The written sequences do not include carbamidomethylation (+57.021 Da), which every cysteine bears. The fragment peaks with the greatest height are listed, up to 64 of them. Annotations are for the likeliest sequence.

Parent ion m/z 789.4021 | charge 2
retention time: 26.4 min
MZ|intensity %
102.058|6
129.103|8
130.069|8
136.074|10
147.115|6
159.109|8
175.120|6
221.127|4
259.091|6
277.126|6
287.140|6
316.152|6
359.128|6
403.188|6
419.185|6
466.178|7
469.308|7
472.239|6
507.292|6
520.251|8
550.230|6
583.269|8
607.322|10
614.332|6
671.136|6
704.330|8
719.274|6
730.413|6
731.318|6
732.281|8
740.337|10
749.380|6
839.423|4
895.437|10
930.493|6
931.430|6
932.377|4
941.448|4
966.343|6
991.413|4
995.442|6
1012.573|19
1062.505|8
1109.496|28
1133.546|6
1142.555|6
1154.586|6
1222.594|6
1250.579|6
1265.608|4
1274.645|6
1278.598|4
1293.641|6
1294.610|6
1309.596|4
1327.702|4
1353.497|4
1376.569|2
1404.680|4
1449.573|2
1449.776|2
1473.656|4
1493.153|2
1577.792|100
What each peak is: 175.120 [y1], 419.185 [y3], 995.442 [y8], 1109.496 [y9], 1222.594 [y10], 469.308 [b5], 730.413 [b7], 1274.645 [b12], 287.140 [y2-17], 732.281 [y6-17], 1577.792 [parent]
Interpretation: KGVAINFVTNDDER (99%)
Elemental formula: C67H108N20O24; Explained intensity: 37%; Bond coverage: 7 of 13; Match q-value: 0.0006; Source protein: RNA helicase (E5676_scaffold347G001030, A0A5D3BWN0); Neutral mass: 1576.790 Da; Residues the ladder does not order: K1-A4, V8-D11

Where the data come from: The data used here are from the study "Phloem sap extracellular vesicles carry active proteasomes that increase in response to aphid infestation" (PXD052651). Species sampled: Cucumis melo var. momordica. Experimental condition: material: phloem sap extracellular vesicles. Digestion protease: trypsin. The instrument in this experiment was TripleTOF 5600.